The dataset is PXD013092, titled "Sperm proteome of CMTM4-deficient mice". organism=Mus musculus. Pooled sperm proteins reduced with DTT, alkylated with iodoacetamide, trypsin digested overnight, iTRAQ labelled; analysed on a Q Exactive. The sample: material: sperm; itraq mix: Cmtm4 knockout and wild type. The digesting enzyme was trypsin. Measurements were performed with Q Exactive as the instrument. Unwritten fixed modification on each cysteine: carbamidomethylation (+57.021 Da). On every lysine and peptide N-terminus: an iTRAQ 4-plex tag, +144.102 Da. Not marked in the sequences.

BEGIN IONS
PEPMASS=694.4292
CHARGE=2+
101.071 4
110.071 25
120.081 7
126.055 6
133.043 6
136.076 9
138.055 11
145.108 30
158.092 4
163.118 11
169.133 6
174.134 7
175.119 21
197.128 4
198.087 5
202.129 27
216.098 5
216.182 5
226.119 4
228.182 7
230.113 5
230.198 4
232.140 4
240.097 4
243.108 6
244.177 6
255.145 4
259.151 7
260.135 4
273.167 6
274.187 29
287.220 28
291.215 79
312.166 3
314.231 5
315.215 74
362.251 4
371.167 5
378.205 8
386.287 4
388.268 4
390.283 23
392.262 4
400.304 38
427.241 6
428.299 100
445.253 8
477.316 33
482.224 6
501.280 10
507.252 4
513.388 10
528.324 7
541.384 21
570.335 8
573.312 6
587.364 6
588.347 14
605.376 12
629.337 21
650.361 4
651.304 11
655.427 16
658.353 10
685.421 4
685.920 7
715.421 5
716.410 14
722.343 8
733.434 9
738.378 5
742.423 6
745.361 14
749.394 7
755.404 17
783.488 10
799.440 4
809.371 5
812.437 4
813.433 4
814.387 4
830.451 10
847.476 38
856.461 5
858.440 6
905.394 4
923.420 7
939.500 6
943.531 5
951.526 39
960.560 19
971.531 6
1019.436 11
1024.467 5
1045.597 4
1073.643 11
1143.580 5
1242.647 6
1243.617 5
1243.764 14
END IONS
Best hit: GLLINQQSVK 99%
Elemental formula: C56[13C]6H110N16[15N]2O17 | Calculated monoisotopic mass: 1386.8438 Da | Precursor mass error: +0.0 ppm | Intensity explained: 59% | Stretches of unproven order: none
Assignments: 101.071 (Imm-Q), 145.108 (tag ion), 174.134 (a(1)), 198.087 (int(QS-H2O)), 202.129 (b(1)), 216.098 (int(QS)), 243.108 (int(NQ)), 274.187 (y(1)-NH3), 287.220 (a(2)), 291.215 (y(1)), 315.215 (b(2)), 371.167 (int(NQQ)), 390.283 (y(2)), 400.304 (a(3)), 428.299 (b(3)), 477.316 (y(3)), 513.388 (a(4)), 528.324 (y(8)-H2O(2+)), 541.384 (b(4)), 587.364 (y(4)-H2O), 588.347 (y(4)-NH3), 605.376 (y(4)), 655.427 (b(5)), 685.421 (precursor-H2O(2+)), 685.920 (precursor-NH3(2+)), 715.421 (y(5)-H2O), 716.410 (y(5)-NH3), 733.434 (y(5)), 783.488 (b(6)), 830.451 (y(6)-NH3), 847.476 (y(6)), 943.531 (y(7)-NH3), 960.560 (y(7)), 1073.643 (y(8))